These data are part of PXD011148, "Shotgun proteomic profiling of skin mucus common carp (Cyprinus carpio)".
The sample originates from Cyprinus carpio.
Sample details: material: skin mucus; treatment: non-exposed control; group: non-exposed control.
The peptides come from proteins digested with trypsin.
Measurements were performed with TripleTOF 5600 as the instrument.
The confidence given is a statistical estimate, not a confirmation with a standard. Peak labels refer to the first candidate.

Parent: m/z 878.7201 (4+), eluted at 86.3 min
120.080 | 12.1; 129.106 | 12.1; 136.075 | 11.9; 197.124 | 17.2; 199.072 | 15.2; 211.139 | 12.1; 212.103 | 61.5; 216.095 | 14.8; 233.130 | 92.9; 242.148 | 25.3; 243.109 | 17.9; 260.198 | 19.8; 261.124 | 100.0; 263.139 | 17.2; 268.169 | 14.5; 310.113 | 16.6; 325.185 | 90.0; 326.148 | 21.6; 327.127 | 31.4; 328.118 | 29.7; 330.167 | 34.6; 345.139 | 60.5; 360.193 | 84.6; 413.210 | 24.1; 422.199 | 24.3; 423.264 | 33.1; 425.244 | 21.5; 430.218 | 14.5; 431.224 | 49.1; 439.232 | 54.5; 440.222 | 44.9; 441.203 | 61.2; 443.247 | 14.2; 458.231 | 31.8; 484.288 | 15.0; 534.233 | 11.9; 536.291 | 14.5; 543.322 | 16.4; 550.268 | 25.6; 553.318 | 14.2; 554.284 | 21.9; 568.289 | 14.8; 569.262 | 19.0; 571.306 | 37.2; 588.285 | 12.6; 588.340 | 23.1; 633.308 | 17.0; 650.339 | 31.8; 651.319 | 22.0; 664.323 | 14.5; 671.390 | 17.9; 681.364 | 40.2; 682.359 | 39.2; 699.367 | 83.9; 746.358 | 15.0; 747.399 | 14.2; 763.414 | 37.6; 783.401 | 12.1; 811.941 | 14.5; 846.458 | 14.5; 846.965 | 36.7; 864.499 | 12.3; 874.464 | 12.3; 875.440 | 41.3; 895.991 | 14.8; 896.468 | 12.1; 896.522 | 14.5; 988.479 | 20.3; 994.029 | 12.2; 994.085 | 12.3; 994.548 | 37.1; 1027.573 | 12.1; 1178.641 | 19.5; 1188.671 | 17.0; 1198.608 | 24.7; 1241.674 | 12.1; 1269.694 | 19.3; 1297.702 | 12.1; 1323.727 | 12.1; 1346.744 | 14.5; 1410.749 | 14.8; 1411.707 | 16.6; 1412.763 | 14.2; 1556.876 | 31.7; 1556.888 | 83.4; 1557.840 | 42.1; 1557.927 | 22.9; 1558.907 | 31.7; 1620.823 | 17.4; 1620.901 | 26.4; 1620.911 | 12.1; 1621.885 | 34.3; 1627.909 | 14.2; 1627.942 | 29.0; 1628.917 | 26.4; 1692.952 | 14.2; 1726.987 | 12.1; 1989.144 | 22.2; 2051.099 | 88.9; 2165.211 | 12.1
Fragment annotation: 260.198 -> y2, 423.264 -> y3, 1323.727 -> y12, 1410.749 -> y13, 1620.901 -> y15, 846.458 -> y16^2, 895.991 -> y17^2, 2051.099 -> y19, 216.095 -> b2, 345.139 -> b3, 458.231 -> b4, 571.306 -> b5, 699.367 -> b6, 1346.744 -> y13-CH4SO, 1556.876 -> y15-CH4SO, 1627.909 -> y16-CH4SO, 1726.987 -> y17-CH4SO, 199.072 -> b2-NH3, 327.127 -> b3-H2O, 328.118 -> b3-NH3, 440.222 -> b4-H2O, 441.203 -> b4-NH3, 554.284 -> b5-NH3, 681.364 -> b6-H2O, 874.464 -> prec-NH3^4, 325.185 -> internal QPV, 326.148 -> internal NPN, 330.167 -> internal SEI, 360.193 -> internal PYV, 439.232 -> internal PVQN, 443.247 -> internal SEIL, 136.075 -> imm(Y), 1628.917 -> y16-CH4SO iso1
Top candidate: QSEILQPVQNPNLPYVAPISGGLREGM[+15.9949]ALYLK (confidence 0.90)
PTMs: oxidation on M27
Calculated mass: 3510.8545 Da
Precursor mass error: -0.9 ppm
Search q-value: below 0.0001
Neutral mass: 3510.851 Da